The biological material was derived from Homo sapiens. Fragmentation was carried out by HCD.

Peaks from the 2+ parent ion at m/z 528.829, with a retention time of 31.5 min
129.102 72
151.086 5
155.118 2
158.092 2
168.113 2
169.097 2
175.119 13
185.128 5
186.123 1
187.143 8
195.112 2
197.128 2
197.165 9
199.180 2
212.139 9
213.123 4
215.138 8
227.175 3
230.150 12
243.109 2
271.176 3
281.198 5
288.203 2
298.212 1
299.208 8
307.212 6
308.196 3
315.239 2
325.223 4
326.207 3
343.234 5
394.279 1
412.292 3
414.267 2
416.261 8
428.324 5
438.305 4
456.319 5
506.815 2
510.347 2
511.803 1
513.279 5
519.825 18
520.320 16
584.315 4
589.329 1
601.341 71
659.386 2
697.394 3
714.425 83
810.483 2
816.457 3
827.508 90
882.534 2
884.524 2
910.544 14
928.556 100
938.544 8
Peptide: KTILANGALR (99%)
Elemental formula: C46H85N15O13; Organism: Homo sapiens; Order not shown by the fragments: A5-N6, G7-A8
Identified fragments: 175.119 is y1 +R, 288.203 is y2 +L, 416.261 is y4 +GA, 601.341 is y6 +AN, 714.425 is y7 +L, 827.508 is y8 +I, 928.556 is y9 +T, 230.150 is b2 +KT, 343.234 is b3 +I, 456.319 is b4 +L, 882.534 is b9, 158.092 is y1-NH3, 271.176 is y2-NH3, 513.279 is y5-NH3, 584.315 is y6-NH3, 697.394 is y7-NH3, 810.483 is y8-NH3, 910.544 is y9-H2O, 212.139 is b2-H2O, 213.123 is b2-NH3, 325.223 is b3-H2O, 326.207 is b3-NH3, 438.305 is b4-H2O, 315.239 is a3, 428.324 is a4, 519.825 is parent-H2O++, 520.320 is parent-NH3++, 185.128 is int LA, 187.143 is int TI-CO, 197.128 is int TI-H2O, 199.180 is int IL-CO, 215.138 is int TI, 227.175 is int IL, 243.109 is int ANG, 298.212 is int ILA